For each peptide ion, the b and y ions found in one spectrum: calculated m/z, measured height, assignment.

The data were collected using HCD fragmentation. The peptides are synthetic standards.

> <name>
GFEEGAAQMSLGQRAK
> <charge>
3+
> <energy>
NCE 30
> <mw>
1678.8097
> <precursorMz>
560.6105
m/z           norm. int.    ion
=========================================
147.113       54            y1
205.097       434           b2
218.150       27            y2
280.169       10            y5²⁺
334.140       86            b3
336.711       12            y6²⁺
374.251       32            y3
380.227       13            y7²⁺
445.747       60            y8²⁺
463.182       10            b4
502.310       38            y4
509.777       121           y9²⁺
545.295       362           y10²⁺
559.331       207           y5
580.814       136           y11²⁺
609.325       817           y12²⁺
672.415       108           y6
673.846       725           y13²⁺
738.367       1000          y14²⁺
759.447       292           y7
890.488       246           y8
1018.546      117           y9
1089.583      81            y10
1217.642      10            y12

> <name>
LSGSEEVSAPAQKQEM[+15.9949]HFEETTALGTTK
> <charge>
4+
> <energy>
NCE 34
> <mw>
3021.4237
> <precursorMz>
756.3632
m/z           norm. int.    ion
=========================================
147.113       361           y1
201.123       1000          b2
248.160       431           y2
258.145       95            b3
349.208       192           y3
406.230       710           y4
474.219       124           b5
519.314       355           y5
590.351       302           y6
603.262       99            b6
667.833       92            y12²⁺
691.398       119           y7
721.684       335           y19³⁺
774.374       229           y21³⁺
792.446       203           y8
807.397       106           y22³⁺
850.411       125           y23³⁺
921.489       286           y9
922.436       276           y25³⁺
959.447       108           b27³⁺
970.454       139           y27³⁺
997.978       127           y17²⁺
1033.497      212           y18²⁺
1050.531      912           y10
1082.023      680           y19²⁺
1117.542      133           y20²⁺
1161.057      304           y21²⁺
1197.600      271           y11
1334.659      136           y12

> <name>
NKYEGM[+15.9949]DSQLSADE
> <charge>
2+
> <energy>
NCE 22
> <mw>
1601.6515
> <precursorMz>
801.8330
m/z           norm. int.    ion
=========================================
148.060       223           y1
243.145       215           b2
263.087       1000          y2
334.124       442           y3
406.208       138           b3
421.157       848           y4
471.187       9             b8²⁺
534.241       388           y5
535.251       411           b4
591.758       251           b10²⁺
592.273       141           b5
635.274       303           b11²⁺
662.299       300           y6
670.793       294           b12²⁺
728.306       979           b13²⁺
739.308       173           b6
744.812       19            y13²⁺
749.331       99            y7
854.335       130           b7
864.358       72            y8
941.367       113           b8
1011.394      24            y9
1068.415      180           y10
1069.426      432           b9
1182.510      795           b10
1197.458      56            y11
1269.542      310           b11
1340.579      212           b12
1360.521      92            y12
1455.606      26            b13

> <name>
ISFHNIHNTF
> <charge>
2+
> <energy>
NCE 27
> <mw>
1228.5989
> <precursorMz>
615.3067
m/z           norm. int.    ion
=========================================
166.086       387           y1
201.123       52            b2
267.134       89            y2
381.177       59            y3
425.222       87            b7²⁺
441.714       74            y7²⁺
482.243       361           b8²⁺
485.251       75            b4
515.249       183           y8²⁺
518.236       102           y4
532.767       1000          b9²⁺
558.765       216           y9²⁺
599.294       100           b5
712.378       148           b6
745.363       91            y6
849.437       168           b7
882.422       101           y7
963.480       56            b8
1029.490      67            y8
1064.527      136           b9
1116.522      60            y9